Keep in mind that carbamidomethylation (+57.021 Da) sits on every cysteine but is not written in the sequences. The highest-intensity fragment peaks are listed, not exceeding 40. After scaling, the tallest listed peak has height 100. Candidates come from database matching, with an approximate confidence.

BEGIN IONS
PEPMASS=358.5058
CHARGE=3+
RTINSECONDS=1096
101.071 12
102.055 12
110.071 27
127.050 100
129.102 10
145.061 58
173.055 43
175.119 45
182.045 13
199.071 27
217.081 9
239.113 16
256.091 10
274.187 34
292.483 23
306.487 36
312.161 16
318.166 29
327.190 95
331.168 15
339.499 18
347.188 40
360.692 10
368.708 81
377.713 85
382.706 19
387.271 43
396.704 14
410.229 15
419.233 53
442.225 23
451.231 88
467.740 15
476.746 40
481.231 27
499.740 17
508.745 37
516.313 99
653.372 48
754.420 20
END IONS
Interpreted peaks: 102.055 (imm E); 110.071 (imm H); 145.061 (a2); 173.055 (b2); 175.119 (y1); 239.113 (TH internal); 256.091 (b3-64); 274.187 (y2); 327.190 (y5^2); 339.499 (y8^3); 368.708 (y6-18^2); 377.713 (y6^2); 387.271 (y3); 419.233 (y7-64^2); 442.225 (y7-18^2); 451.231 (y7^2); 476.746 (y8-64^2); 499.740 (y8-18^2); 508.745 (y8^2); 516.313 (y4); 653.372 (y5); 754.420 (y6)
Suggested sequence: GDM[+15.9949]THELVR [0.99]
Mods: oxidation on M3
Elemental formula: C43H72N14O16S
Mass error: -1.5 ppm
Protein: Tensin-1 (TNS1, Q9HBL0)
Taxon: Homo sapiens
Measured neutral mass: 1072.496 Da

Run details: The sample is from Homo sapiens. Peptides were generated by digestion with trypsin. Fragmentation was done with HCD.